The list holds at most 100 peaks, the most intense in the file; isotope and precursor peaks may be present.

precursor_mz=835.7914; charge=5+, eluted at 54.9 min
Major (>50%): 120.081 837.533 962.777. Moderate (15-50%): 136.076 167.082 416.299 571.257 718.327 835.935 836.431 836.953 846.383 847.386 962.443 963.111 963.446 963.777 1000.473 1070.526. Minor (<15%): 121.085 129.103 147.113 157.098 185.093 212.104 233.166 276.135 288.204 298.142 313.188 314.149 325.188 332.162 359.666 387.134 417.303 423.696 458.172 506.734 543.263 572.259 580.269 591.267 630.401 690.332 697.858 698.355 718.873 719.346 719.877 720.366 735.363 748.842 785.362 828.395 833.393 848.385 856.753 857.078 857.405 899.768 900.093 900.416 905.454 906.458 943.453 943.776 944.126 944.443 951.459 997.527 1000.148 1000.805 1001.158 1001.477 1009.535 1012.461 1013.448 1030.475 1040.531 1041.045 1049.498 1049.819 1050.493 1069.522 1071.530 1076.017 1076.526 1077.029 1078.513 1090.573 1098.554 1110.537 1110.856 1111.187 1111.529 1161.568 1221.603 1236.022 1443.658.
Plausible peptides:
1. C(cam)PEALFQPSFLGMESC(cam)GIHETTFNSIMK(cam)C(cam)DVDIRK, 90%
Mods: carbamidomethylation on C1, carbamidomethylation on C16, carbamidomethylation on K28 and carbamidomethylation on C29
Formula: C179H280N48O57S5
Matched intensity: 46%
Backbone bonds with an ion: 18 of 34
Residues whose order the peaks leave open: C1-E3, G12-M13, S15-I18, H19-I26, C29-D30, V31-D32, I33-R34
Identified fragments: 147.11 -> y1, 416.30 -> y3, 630.40 -> y5, 905.45 -> y7, 1090.57 -> y8, 1221.60 -> y9, 1076.02 -> y17(2+), 856.75 -> y21(3+), 899.77 -> y22(3+), 962.44 -> y24(3+), 1000.15 -> y25(3+), 1110.54 -> y28(3+), 387.13 -> b3, 458.17 -> b4, 571.26 -> b5, 718.33 -> b6, 846.38 -> b7, 943.45 -> b8, 1030.48 -> b9, 129.10 -> y1-H2O, 1012.46 -> b9-H2O, 1013.45 -> b9-NH3, 543.26 -> a5, 690.33 -> a6, 298.14 -> internal PEA, 314.15 -> internal PSF-H2O, 332.16 -> internal PSF, 120.08 -> immonium F, 121.09 -> immonium F M+1, 417.30 -> y3 M+1, 572.26 -> b5 M+1, 847.39 -> b7 M+1, 848.39 -> b7 M+2, 906.46 -> y7 M+1, 962.78 -> y24(3+) M+1, 963.11 -> y24(3+) M+2, 963.45 -> y24(3+) M+3, 1076.53 -> y17(2+) M+1, 1077.03 -> y17(2+) M+2

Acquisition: This sample is of Homo sapiens origin. Recorded for this sample: strain: Huh7; material: cells; extract: Flag immunoprecipitate, in-gel trypsin digest. The enzyme used for digestion was trypsin. The measurements used Q Exactive HF-X as the mass spectrometer and HCD for fragmentation.